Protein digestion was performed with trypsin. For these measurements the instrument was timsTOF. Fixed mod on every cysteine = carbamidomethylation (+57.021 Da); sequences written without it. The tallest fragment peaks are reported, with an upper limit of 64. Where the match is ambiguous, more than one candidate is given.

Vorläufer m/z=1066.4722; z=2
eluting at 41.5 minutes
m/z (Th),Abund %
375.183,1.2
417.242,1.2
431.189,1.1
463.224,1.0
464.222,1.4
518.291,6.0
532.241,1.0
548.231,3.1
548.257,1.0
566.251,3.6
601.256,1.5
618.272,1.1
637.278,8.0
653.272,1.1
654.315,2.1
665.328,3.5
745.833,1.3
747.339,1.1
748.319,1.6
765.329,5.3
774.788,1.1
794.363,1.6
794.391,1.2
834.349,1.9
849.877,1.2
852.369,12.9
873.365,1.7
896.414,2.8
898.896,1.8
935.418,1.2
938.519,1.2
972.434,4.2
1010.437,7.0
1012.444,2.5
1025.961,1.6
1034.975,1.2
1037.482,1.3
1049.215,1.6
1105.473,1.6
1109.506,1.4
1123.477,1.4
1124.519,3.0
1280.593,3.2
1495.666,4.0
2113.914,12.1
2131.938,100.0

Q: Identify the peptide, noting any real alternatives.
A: STFTEAQSGNVDTEM[Oxidation]TLER, probability 99%

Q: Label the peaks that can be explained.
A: y3 (417.24) | y4 (518.29) | b5-H2O (548.23) | b5 (566.25) | b6 (637.28) | y5 (665.33) | b7-H2O (747.34) | b7-NH3 (748.32) | b7 (765.33) | y6 (794.36) | b8-H2O (834.35) | b8 (852.37) | y16^2+ (898.90) | y17^2+ (972.43) | y8 (1010.44) | b11-NH3 (1105.47) | y9 (1109.51) | y11 (1280.59) | y13 (1495.67) | prec (2131.94)